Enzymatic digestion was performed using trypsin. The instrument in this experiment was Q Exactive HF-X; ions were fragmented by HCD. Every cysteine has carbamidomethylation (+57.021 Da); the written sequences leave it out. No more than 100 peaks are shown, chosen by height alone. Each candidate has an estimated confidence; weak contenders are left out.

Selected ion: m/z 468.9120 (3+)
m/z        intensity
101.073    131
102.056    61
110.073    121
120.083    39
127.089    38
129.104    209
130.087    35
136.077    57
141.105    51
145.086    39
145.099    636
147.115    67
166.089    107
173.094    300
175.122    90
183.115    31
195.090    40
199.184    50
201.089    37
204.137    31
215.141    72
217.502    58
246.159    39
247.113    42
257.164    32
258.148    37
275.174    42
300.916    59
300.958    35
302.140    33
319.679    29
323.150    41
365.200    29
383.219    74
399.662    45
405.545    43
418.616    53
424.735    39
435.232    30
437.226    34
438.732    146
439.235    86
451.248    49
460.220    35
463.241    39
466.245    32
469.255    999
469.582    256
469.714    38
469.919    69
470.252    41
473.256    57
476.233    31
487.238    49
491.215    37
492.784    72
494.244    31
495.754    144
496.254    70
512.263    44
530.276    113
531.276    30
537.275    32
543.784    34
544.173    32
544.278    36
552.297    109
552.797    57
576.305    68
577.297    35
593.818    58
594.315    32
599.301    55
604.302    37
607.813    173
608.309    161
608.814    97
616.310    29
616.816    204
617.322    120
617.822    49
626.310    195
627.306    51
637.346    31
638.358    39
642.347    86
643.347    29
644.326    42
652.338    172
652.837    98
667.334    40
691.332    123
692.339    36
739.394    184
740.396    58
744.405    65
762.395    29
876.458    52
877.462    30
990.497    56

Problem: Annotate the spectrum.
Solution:
* 145.099 = a(2)
* 173.094 = b(2)
* 616.816 = y(10)++
* 626.310 = y(5)
* 739.394 = y(6)
* 607.813 = y(10)-H2O++
* 652.338 = y(11)++
* 608.309 = y(10)-H2O++ isotope
* 438.732 = y(7)++
* 495.754 = y(8)++
* 110.073 = immonium H
* 617.322 = y(10)++ isotope
* 552.297 = y(9)++
* 652.837 = y(11)++ isotope
* 608.814 = y(10)-H2O++ 2nd isotope
* 175.122 = y(1)
* 439.235 = y(7)++ isotope
* 383.219 = y(3)
* 496.254 = y(8)++ isotope
* 102.056 = immonium E
* 740.396 = y(6) isotope
* 552.797 = y(9)++ isotope
* 990.497 = y(8)
* 876.458 = y(7)
* 487.238 = y(8)-NH3++
* 617.822 = y(10)++ 2nd isotope
* 512.263 = y(4)
* 246.159 = y(2)
* 201.089 = int. AE
* 543.784 = y(9)-NH3++
* 302.140 = b(3)
* 494.244 = int. EINH
* 877.462 = y(7) isotope
* 762.395 = b(7)-NH3
* 365.200 = int. INH

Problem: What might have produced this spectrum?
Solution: TAEINHLNEHAR
Probability correct: 99%

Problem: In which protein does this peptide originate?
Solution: Small ribosomal subunit protein uS15 (rpsO, A0A2R8A0S9, Carnobacterium divergens), residues 33 to 44.

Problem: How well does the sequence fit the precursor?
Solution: The computed m/z is 468.9041; the error is therefore +16.8 ppm.